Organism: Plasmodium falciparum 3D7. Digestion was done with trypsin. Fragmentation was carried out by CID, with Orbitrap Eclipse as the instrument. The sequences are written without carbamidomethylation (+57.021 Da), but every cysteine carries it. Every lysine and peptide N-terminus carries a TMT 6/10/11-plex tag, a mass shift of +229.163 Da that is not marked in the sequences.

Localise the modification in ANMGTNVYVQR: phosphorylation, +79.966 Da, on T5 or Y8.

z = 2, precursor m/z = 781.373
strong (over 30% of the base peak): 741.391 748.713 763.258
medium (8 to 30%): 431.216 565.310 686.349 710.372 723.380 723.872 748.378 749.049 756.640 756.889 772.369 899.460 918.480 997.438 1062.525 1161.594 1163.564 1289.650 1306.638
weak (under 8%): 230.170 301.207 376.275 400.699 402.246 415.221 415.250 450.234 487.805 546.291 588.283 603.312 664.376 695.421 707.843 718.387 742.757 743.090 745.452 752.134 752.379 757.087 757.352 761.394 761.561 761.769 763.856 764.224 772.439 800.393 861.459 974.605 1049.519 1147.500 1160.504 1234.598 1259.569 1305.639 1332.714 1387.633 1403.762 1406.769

The ions y_4+ at 565.310, y_5+ at 664.376 and b_7+ at 997.438 fit T5 and not Y8. With the modification at T5, the peptide reads ANMGT[+79.9663]NVYVQR.

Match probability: 99%
Identified fragments: 230.17 = whole tag, 301.21 = b_1+, 402.25 = y_3+, 415.25 = b_2+, 546.29 = b_3+, 565.31 = y_4+, 603.31 = b_4+, 664.38 = y_5+, 686.35 = b_5-H3PO4+, 761.39 = y_6-NH3+, 772.37 = p-H2O++, 800.39 = b_6-H3PO4+, 861.46 = y_7-H3PO4+, 899.46 = b_7-H3PO4+, 918.48 = y_8-H3PO4+, 997.44 = b_7+, 1049.52 = y_9-H3PO4+, 1062.53 = b_8-H3PO4+, 1147.50 = y_9+, 1160.50 = b_8+, 1161.59 = b_9-H3PO4+, 1163.56 = y_10-H3PO4+, 1259.57 = b_9+, 1289.65 = b_10-H3PO4+, 1387.63 = b_10+